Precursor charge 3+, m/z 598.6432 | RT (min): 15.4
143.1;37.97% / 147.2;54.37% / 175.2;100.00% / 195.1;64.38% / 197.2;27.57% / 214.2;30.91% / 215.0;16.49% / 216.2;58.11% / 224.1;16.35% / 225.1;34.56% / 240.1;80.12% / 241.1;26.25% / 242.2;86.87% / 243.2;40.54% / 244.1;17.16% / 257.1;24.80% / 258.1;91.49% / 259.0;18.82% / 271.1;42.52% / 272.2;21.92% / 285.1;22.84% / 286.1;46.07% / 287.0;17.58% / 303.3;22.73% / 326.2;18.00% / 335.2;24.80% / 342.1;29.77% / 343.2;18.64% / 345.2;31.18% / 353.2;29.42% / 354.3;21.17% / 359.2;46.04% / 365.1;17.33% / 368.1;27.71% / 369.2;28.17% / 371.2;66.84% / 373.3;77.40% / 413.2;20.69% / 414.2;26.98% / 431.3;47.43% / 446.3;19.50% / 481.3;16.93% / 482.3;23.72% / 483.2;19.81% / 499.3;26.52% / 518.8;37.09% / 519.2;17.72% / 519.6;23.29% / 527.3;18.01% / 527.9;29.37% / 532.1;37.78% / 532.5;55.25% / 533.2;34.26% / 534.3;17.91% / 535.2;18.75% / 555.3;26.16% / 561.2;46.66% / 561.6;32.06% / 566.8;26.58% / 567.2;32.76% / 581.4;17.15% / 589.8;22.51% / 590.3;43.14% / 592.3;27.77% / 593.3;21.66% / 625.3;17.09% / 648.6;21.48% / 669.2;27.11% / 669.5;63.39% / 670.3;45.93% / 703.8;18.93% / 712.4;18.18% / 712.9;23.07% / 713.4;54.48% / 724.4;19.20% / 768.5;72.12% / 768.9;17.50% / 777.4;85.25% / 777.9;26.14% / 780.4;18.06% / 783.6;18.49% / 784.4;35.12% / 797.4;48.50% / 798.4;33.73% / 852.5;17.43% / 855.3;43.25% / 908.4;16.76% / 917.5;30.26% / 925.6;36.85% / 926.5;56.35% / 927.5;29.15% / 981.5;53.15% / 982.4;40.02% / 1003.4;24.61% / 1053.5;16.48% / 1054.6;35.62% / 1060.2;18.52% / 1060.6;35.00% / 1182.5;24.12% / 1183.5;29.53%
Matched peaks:
y1 175.2
y2 303.3
y3 431.3
y3^2 216.2
y5 669.5
y5^2 335.2
y6 797.4
y7 925.6
y8 1053.5
y8^2 527.3
y9 1182.5
y10^2 648.6
y11^2 712.4
y13^3 561.2
b2 242.2
b3 371.2
y3-H2O 413.2
y6-NH3 780.4
y7-NH3 908.4
b3-H2O 353.2
b4-H2O 481.3
b4-NH3 482.3
b6-NH3 724.4
a2 214.2
b4 or b8^2 499.3
Rank 1: LKEQIEQQQHTQQR
Probability: 0.99
Modifications: none
Theoretical neutral mass: 1792.9180 Da
Error: -5.7 ppm
Matched intensity: 27%
Bonds covered: 12 of 13
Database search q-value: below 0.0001
Residues the ladder does not order: H10-T11

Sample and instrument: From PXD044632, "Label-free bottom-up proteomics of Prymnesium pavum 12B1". Biological source: Prymnesium parvum. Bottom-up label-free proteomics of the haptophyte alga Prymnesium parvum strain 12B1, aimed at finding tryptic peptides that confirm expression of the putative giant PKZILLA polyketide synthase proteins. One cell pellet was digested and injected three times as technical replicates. The proteins had been digested by trypsin. The mass spectrometer used was Orbitrap Fusion, with HCD as the fragmentation method. MS2 resolution: low (0.5 m/z tolerance).